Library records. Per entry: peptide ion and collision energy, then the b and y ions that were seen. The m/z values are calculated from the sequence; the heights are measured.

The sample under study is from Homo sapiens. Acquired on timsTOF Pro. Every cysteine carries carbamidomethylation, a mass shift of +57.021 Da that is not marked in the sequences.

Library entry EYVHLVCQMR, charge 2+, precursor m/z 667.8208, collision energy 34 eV
434.218 514 = y3
594.249 999 = y4
693.317 649 = y5
806.401 282 = y6
943.460 260 = y7
1205.592 271 = y9

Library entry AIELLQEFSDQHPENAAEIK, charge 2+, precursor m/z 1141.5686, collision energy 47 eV
540.339 674 = b5
645.357 999 = y6
797.440 730 = b7
871.452 348 = y8
1008.511 808 = y9
1136.569 719 = y10
1338.628 438 = y12

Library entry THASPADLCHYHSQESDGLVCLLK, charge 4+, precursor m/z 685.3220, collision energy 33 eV
239.114 999 = b2
310.151 653 = b3
373.281 559 = y3
397.183 573 = b4
533.312 446 = y4
565.273 453 = b6
632.380 639 = y5
680.300 626 = b7
695.802 440 = b12++
745.464 573 = y6
793.384 559 = b8
802.486 446 = y7
893.433 646 = y15++
953.415 506 = b9
1004.544 386 = y9
1053.950 766 = b19++
1087.504 526 = y18++
1133.587 146 = y10

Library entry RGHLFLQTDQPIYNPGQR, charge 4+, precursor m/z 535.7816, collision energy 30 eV
214.130 348 = b2
457.252 690 = y4
464.273 612 = b4
477.269 999 = b8++
534.783 541 = b9++
571.295 213 = y5
598.812 883 = b10++
611.341 477 = b5
724.425 535 = b6
734.358 883 = y6
847.442 528 = y7
852.484 361 = b7
944.495 651 = y8
1068.558 625 = b9
1196.617 696 = b10

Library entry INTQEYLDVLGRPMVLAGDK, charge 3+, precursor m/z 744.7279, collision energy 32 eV
319.161 656 = y3
329.182 215 = b3
503.282 633 = y5
522.287 436 = y10++
586.283 552 = b5
628.363 796 = y12++
685.877 999 = y13++
733.391 122 = y7
742.419 662 = y14++
823.950 685 = y15++
830.444 401 = y8
865.451 395 = b15++
888.472 534 = y16++
952.501 621 = y17++
986.545 685 = y9
1003.025 651 = y18++
1043.567 273 = y10
1060.046 529 = y19++
1255.719 325 = y12

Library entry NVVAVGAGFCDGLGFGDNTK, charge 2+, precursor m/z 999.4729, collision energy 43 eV
313.187 589 = b3
384.224 999 = b4
483.293 959 = b5
534.252 679 = y5
540.314 919 = b6
611.351 879 = b7
681.320 699 = y6
738.342 999 = y7
851.426 729 = y8
908.447 889 = y9
1183.505 100 = y11
1387.595 829 = y13
1515.653 579 = y15

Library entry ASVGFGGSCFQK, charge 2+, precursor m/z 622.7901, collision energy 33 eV
258.145 109 = b3
275.171 108 = y2
315.166 110 = b4
422.240 223 = y3
462.235 9 = b5
519.256 99 = b6
582.270 129 = y4
663.310 22 = b8
669.302 124 = y5
726.324 280 = y6
783.345 999 = y7
823.340 89 = b9
930.414 329 = y8
970.409 24 = b10
987.435 845 = y9
1086.504 110 = y10
1098.467 50 = b11
1173.536 72 = y11

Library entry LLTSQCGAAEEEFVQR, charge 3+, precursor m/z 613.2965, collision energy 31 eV
275.161 940 = y4++
303.178 354 = y2
543.314 535 = b5
549.314 573 = y4
678.357 814 = y5
760.366 358 = b7
807.400 999 = y6
936.442 493 = y7
1007.479 194 = y8
1135.538 55 = y10

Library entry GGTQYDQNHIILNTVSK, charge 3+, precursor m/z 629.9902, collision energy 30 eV
633.862 999 = y11++
661.388 66 = y6
691.375 880 = y12++
750.305 427 = b7
772.907 762 = y13++
774.472 611 = y7
827.913 611 = b15++
836.936 703 = y14++
887.556 552 = y8
1024.615 440 = y9

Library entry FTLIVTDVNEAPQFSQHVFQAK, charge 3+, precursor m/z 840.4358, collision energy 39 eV
247.142 86 = y4++
249.123 206 = b2
346.208 200 = y3
362.207 266 = b3
365.206 260 = y6++
429.235 139 = y7++
475.292 747 = b4
493.277 426 = y4
546.285 121 = y9++
574.360 142 = b5
592.345 142 = y5
610.315 113 = y10++
658.841 634 = y11++
675.408 115 = b6
694.359 438 = y12++
729.404 380 = y6
758.881 151 = y13++
790.435 327 = b7
815.902 613 = y14++
857.463 176 = y7
865.436 191 = y15++
889.503 144 = b8
922.950 432 = y16++
944.495 234 = y8
964.481 185 = b17++
973.474 999 = y17++
1003.546 104 = b9
1014.015 14 = b18++
1023.008 962 = y18++
1079.550 261 = y19++
1087.549 127 = b19++
1091.563 240 = y9
1132.589 275 = b10
1136.092 396 = y20++
1186.616 82 = y21++
1187.097 136 = b21++
1203.626 55 = b11
1219.622 76 = y10
1300.678 78 = b12
1316.675 721 = y11
1387.712 225 = y12
1428.737 267 = b13
1516.754 78 = y13
1630.797 110 = y14
1662.837 131 = b15

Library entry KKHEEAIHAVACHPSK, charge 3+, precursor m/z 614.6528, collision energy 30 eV
394.256 999 = b3
487.264 602 = b8++
503.748 897 = y9++
522.783 831 = b9++
607.836 500 = b11++
699.324 470 = y6
723.378 488 = b6
793.381 722 = y14++
798.393 295 = y7
836.462 638 = b7
857.428 457 = y15++
869.430 608 = y8
1190.610 307 = y11

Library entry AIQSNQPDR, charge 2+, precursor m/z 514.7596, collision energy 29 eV
313.187 483 = b3
387.199 894 = y3
400.219 583 = b4
515.257 50 = y4
629.300 439 = y5
716.332 560 = y6
844.391 999 = y7

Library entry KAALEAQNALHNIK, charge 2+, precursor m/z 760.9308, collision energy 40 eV
260.197 522 = y2
374.240 999 = y3
384.261 522 = b4
511.299 700 = y4
513.303 379 = b5
584.340 362 = b6
624.383 632 = y5
695.420 678 = y6
712.399 557 = b7
809.463 448 = y7
826.442 350 = b8
937.521 568 = y8
1008.559 723 = y9
1010.563 626 = b10
1137.601 471 = y10
1147.622 488 = b11
1392.759 310 = y13

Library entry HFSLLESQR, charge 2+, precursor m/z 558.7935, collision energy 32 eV
285.135 796 = b2
372.167 731 = b3
390.210 492 = y3
632.336 463 = y5
727.377 449 = b6
745.420 311 = y6
832.452 934 = y7
979.521 999 = y8